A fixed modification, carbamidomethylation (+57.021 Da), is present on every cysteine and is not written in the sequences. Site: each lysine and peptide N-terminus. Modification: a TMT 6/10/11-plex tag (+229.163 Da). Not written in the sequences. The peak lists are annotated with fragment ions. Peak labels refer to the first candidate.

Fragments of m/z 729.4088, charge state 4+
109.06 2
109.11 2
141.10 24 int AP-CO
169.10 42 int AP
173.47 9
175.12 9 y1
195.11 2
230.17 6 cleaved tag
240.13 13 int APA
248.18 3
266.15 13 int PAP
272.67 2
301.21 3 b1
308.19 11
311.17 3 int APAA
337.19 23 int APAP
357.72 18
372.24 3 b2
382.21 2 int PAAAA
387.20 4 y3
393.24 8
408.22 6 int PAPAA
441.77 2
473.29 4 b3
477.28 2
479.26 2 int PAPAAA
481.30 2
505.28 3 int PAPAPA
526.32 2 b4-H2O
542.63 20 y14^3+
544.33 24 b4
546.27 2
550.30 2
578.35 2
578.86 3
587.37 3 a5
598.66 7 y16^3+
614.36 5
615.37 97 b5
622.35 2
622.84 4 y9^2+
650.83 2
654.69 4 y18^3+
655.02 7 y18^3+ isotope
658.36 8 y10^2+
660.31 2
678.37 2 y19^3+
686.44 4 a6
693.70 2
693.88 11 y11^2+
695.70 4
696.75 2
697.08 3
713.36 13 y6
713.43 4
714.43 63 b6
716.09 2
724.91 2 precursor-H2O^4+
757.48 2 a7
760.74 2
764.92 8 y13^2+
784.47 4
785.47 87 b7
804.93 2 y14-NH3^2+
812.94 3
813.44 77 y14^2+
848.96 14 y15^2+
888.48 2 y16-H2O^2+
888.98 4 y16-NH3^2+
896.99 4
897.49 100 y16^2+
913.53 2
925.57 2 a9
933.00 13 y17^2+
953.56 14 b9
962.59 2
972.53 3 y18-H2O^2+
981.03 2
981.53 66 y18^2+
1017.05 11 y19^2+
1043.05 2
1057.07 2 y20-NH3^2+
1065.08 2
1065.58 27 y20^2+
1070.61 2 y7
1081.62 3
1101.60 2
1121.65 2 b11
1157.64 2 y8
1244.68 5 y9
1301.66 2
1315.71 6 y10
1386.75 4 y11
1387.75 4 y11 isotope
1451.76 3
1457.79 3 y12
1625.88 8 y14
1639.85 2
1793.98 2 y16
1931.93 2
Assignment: AATAAVAPAPAPAPAAAASSKPTQPDR
ID confidence: 99%
Not ruled out: none in contention
Calculated monoisotopic mass: 2913.6078 Da; Precursor mass error: -0.6 ppm; Matched intensity: 87%; Bond coverage: 23 of 26; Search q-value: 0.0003; From protein: Nuclear segregation protein (Bfr1)-like protein (CTHT_0030150, G0S3P7)

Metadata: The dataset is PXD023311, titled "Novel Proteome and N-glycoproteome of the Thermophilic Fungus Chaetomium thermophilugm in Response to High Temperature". Taxon: Thermochaetoides thermophila. The sample: strain: CGMCC 3.17990; material: mycelium; medium: CCM medium; time: 3 days growth; temperature: 30, 50 and 55 °C mixed in one TMT set; fraction: 13. Protein cleavage by trypsin. For these measurements the instrument was Q Exactive Plus and fragmentation was done by HCD.